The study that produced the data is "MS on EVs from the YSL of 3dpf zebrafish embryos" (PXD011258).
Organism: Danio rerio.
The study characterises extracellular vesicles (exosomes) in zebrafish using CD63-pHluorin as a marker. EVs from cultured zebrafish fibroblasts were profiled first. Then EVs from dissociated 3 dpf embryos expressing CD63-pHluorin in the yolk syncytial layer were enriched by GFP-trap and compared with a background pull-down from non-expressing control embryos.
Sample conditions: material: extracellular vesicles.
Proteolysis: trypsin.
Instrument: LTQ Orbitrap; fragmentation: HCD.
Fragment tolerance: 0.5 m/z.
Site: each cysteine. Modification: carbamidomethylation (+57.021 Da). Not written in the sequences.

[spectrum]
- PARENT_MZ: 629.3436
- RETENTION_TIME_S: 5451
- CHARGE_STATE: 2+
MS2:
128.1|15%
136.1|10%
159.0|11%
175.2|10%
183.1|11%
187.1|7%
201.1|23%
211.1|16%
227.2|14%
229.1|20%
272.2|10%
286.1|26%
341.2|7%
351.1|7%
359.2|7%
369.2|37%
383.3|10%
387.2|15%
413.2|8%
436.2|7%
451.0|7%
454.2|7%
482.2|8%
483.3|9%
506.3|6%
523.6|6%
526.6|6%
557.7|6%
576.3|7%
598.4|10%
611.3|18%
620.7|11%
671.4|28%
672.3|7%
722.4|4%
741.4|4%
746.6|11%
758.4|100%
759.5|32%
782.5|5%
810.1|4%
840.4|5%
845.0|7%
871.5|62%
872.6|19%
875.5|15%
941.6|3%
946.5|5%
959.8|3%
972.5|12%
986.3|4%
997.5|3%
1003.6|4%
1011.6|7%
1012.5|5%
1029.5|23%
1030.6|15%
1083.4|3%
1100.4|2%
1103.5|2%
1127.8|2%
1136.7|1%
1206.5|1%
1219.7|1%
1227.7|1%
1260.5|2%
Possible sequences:
1. (+42.01)-DAGTISGLNVLR (0.75)
2. something else (0.25)
Measured neutral mass: 1256.673 Da
Peak identities: 175.2 [y1] | 201.1 [a2] | 211.1 [b2-H2O] | 229.1 [b2] | 286.1 [b3] | 359.2 [a4] | 369.2 [b4-H2O or y3-H2O] | 387.2 [y3 or b4] | 436.2 [y8++] | 482.2 [b5-H2O] | 483.3 [y4-H2O] | 671.4 [y6] | 672.3 [y6 isotope] | 741.4 [y7-NH3] | 758.4 [y7] | 759.5 [y7 isotope] | 871.5 [y8] | 872.6 [y8 isotope] | 972.5 [y9] | 1011.6 [y10-H2O] | 1029.5 [y10] | 1030.6 [y10 isotope] | 1083.4 [b11]